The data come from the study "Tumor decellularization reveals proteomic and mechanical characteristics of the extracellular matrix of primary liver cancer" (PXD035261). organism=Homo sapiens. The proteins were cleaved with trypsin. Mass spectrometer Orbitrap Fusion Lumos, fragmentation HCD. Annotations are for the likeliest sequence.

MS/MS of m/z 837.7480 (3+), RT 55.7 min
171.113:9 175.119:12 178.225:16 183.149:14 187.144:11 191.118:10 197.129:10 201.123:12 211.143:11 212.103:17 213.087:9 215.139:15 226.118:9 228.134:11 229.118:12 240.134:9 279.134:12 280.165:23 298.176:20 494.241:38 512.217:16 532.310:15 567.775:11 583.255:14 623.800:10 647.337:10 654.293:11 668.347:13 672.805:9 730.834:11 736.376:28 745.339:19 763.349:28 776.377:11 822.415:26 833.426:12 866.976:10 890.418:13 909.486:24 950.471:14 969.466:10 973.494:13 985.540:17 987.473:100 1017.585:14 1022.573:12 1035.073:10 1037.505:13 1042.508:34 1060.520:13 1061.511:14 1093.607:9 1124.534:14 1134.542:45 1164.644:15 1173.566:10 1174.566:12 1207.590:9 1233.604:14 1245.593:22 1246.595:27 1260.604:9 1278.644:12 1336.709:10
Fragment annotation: 532.31 [y5], 647.34 [y6 +D], 776.38 [y7 +E], 890.42 [y8 +N], 987.47 [y9 +P], 494.24 [y9(2+)], 1134.54 [y10 +F], 567.78 [y10(2+)], 1233.60 [y11 +V], 171.11 [b2 +GI], 228.13 [b3 +G], 763.35 [b8], 973.49 [b10 +PI], 1060.52 [b11 +S], 1207.59 [b12 +F], 969.47 [y9-H2O], 745.34 [b8-H2O], 909.49 [b10-CH4SO], 1042.51 [b11-H2O], 1260.60 [b13-H2O], 183.15 [int PI-CO], 197.13 [int VP], 201.12 [int TV], 211.14 [int PI], 212.10 [int PN], 280.17 [int TVP-H2O], 298.18 [int TVP]
Candidate: GIGMGM[+15.9949]TVPISFAVFPNEDGSLQK
Match confidence: 0.60
Runners-up: GIGM[+15.9949]GMTVPISFAVFPNEDGSLQK (prob. 0.40)
The peaks do not settle the modification site.
Protein's organism: Homo sapiens | Neutral mass: 2510.222 Da